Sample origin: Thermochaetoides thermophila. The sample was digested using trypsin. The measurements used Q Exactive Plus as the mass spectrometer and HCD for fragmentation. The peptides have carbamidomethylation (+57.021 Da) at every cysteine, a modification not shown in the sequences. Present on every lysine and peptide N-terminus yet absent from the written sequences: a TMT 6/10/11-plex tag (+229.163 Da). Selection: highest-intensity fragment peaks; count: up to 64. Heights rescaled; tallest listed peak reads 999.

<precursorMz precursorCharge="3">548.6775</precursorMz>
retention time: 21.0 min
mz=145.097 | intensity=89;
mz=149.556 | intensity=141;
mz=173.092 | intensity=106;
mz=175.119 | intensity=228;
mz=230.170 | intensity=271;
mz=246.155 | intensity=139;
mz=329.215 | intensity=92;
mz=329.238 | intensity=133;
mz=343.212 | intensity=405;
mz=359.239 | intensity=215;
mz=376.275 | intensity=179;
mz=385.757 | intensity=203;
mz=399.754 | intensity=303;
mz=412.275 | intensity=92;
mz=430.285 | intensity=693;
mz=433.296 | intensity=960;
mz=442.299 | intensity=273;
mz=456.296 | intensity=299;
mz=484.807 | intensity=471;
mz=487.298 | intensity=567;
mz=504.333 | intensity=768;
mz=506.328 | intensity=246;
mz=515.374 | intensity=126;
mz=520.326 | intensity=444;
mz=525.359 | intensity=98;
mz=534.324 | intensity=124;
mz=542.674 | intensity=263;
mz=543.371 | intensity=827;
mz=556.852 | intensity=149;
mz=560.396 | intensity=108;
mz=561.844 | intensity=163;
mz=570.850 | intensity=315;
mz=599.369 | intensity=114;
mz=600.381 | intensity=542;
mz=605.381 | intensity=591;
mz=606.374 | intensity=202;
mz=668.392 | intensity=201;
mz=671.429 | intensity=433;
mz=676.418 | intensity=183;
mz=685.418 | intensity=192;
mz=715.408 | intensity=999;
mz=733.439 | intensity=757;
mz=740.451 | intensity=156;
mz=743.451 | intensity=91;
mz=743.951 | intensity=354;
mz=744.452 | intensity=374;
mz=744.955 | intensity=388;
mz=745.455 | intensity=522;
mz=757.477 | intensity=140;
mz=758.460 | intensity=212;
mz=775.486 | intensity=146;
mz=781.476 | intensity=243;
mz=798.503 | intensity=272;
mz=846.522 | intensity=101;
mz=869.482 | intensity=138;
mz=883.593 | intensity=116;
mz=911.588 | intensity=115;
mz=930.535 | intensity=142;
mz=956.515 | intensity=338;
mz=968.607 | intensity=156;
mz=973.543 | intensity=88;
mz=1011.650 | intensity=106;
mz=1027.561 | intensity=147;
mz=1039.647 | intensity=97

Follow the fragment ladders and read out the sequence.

From precursor m/z 548.6775 and charge 3+, the neutral mass comes to 1643.011 Da.

We read the y series from the C-terminus, starting from water plus a proton (19.018):
y1 376.275: +357.257 = K(+229.16)
y2 433.296: +57.021 = G
y3 504.333: +71.037 = A
y4 605.381: +101.048 = T
y5 676.418: +71.037 = A
y6 733.439: +57.021 = G
y7 846.522: +113.083 = L/I
From: last y ion; to: whole peptide (MH+); difference: 797.50 = a gap, left open

b series, reading in from the N-terminus, initial value a proton (1.007):
b? 685.418: +684.411 = a gap, left open
b? 798.503: +113.085 = L/I
b? 911.588: +113.085 = L/I
b? 968.607: +57.019 = G
b? 1039.647: +71.040 = A

That gives <684.411>LLGATAGK; these steps do not settle the rest. Leu and Ile weigh the same, so both are written L.

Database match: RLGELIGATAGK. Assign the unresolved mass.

Gap 684.411 -> [TMT6plex]-RLGE (684.412)
The peptide's calculated mass is 1643.014 Da.

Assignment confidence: high, 99%
Fragment assignments:
* 433.296 = y2
* 504.333 = y3
* 733.439 = y6
* 605.381 = y4
* 484.807 = b7++
* 520.326 = b8++
* 343.212 = b4++
* 570.850 = b9++
* 399.754 = b5++
* 456.296 = b6++
* 798.503 = b5
* 230.170 = whole tag
* 542.674 = p-H2O+++
* 781.476 = b5-NH3
* 606.374 = b10++
* 668.392 = b4-NH3
* 685.418 = b4
* 676.418 = y5
* 376.275 = y1
* 561.844 = b9-H2O++
* 968.607 = b7
* 883.593 = a6
* 911.588 = b6
* 173.092 = internal-AT
* 1011.650 = a8
* 846.522 = y7
* 1039.647 = b8
* 145.097 = internal-AT-CO